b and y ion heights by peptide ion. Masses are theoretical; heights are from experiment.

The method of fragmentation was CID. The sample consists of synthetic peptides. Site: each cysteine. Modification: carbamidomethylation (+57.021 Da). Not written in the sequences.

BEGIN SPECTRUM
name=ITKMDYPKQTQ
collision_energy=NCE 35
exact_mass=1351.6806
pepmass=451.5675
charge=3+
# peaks
147.08 3 <y1>
172.12 1 <b3^2>
215.14 3 <b2>
248.12 2 <y2>
295.15 2 <b5^2>
301.17 13 <y5^2>
343.23 1 <b3>
376.69 14 <b6^2>
382.70 2 <y6^2>
425.21 4 <b7^2>
440.21 100 <y7^2>
474.27 1 <b4>
489.26 1 <b8^2>
504.28 3 <y4>
505.73 1 <y8^2>
553.29 6 <b9^2>
569.78 11 <y9^2>
589.30 5 <b5>
601.33 13 <y5>
603.81 23 <b10^2>
620.31 20 <y10^2>
752.36 7 <b6>
764.39 1 <y6>
849.42 1 <b7>
879.42 1 <y7>
977.51 1 <b8>
1010.46 1 <y8>
END SPECTRUM

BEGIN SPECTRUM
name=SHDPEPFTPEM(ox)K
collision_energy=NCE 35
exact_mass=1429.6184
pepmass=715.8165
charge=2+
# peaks
225.10 17 <b2>
294.15 5 <y2>
332.14 1 <b6^2>
340.13 39 <b3>
405.67 1 <b7^2>
423.19 1 <y3>
433.21 1 <y7^2>
437.18 1 <b4>
456.20 5 <b8^2>
497.73 1 <y8^2>
520.24 29 <y4>
546.26 1 <y9^2>
566.22 17 <b5>
569.25 5 <b10^2>
603.77 5 <y10^2>
621.29 7 <y5>
642.76 2 <b11^2>
663.27 1 <b6>
672.30 5 <y11^2>
768.36 1 <y6>
810.34 7 <b7>
865.41 30 <y7>
911.39 21 <b8>
994.46 2 <y8>
1008.44 1 <b9>
1091.51 100 <y9>
1137.48 7 <b10>
1206.53 43 <y10>
1284.52 2 <b11>
END SPECTRUM

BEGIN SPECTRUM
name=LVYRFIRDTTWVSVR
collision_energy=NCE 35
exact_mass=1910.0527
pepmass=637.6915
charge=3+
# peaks
181.11 1 <y3^2>
213.16 3 <b2>
274.19 5 <y2>
340.20 3 <b5^2>
361.22 11 <y3>
374.21 2 <y6^2>
376.22 4 <b3>
460.29 48 <y4>
474.79 18 <b7^2>
482.25 3 <y8^2>
532.31 100 <b8^2>
532.32 100 <b4>
560.30 13 <y9^2>
582.83 9 <b9^2>
616.84 43 <y10^2>
646.37 18 <y5>
679.39 3 <b5>
690.38 26 <y11^2>
726.39 22 <b11^2>
747.41 27 <y6>
768.43 6 <y12^2>
775.93 25 <b12^2>
792.48 7 <b6>
819.44 70 <b13^2>
848.46 43 <y7>
868.98 53 <b14^2>
899.49 7 <y14^2>
948.58 1 <b7>
963.49 13 <y8>
1119.59 1 <y9>
1164.65 1 <b9>
END SPECTRUM

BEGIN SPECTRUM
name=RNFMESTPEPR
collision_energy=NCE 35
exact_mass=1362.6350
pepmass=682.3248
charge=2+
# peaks
271.15 1 <b2>
272.17 49 <y2>
343.68 1 <y6^2>
383.17 1 <b6^2>
401.21 1 <y3>
408.20 1 <y7^2>
418.22 1 <b3>
482.22 1 <b8^2>
498.27 3 <y4>
546.74 1 <b9^2>
549.26 5 <b4>
595.27 1 <b10^2>
599.31 1 <y5>
604.27 1 <y10^2>
678.30 2 <b5>
686.35 3 <y6>
765.33 1 <b6>
815.39 2 <y7>
866.38 6 <b7>
946.43 1 <y8>
963.44 1 <b8>
1092.48 100 <b9>
1093.50 39 <y9>
1189.53 2 <b10>
1207.54 7 <y10>
END SPECTRUM

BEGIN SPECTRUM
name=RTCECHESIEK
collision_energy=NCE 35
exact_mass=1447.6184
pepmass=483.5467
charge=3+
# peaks
147.11 11 <y1>
195.12 2 <y3^2>
258.16 10 <b2>
274.12 4 <b4^2>
276.16 6 <y2>
303.16 5 <y5^2>
354.13 6 <b5^2>
371.69 15 <y6^2>
389.24 6 <y3>
418.19 7 <b3>
422.66 27 <b6^2>
451.71 74 <y7^2>
476.27 42 <y4>
487.18 13 <b7^2>
516.23 3 <y8^2>
530.70 64 <b8^2>
547.23 58 <b4>
587.24 30 <b9^2>
596.24 6 <y9^2>
605.31 47 <y5>
646.77 7 <y10^2>
651.76 100 <b10^2>
707.26 25 <b5>
742.37 11 <y6>
844.32 8 <b6>
902.40 1 <y7>
973.36 4 <b7>
1031.45 1 <y8>
1060.39 1 <b8>
END SPECTRUM

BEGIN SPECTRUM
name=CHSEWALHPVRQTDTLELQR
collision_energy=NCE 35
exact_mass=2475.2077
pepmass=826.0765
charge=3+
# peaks
273.16 1 <y4^2>
298.10 16 <b2>
303.18 1 <y2>
350.63 1 <b5^2>
380.22 1 <y6^2>
385.13 3 <b3>
386.15 2 <b6^2>
416.26 7 <y3>
488.26 1 <y8^2>
511.22 1 <b8^2>
514.17 5 <b4>
545.30 3 <y4>
609.28 1 <b10^2>
630.34 8 <y10^2>
658.39 3 <y5>
679.87 7 <y11^2>
687.33 4 <b11^2>
700.25 9 <b5>
728.40 62 <y12^2>
751.36 9 <b12^2>
759.44 29 <y6>
771.29 9 <b6>
796.93 47 <y13^2>
859.40 15 <b14^2>
874.46 3 <y7>
884.37 9 <b7>
966.46 2 <b16^2>
975.51 5 <y8>
982.03 38 <y16^2>
1021.43 13 <b8>
1030.98 2 <b17^2>
1087.53 3 <b18^2>
1090.07 100 <y18^2>
1103.57 2 <y9>
1118.48 2 <b9>
1158.60 2 <y19^2>
1217.55 2 <b10>
1259.67 1 <y10>
1358.74 1 <y11>
1373.65 1 <b11>
1455.79 1 <y12>
END SPECTRUM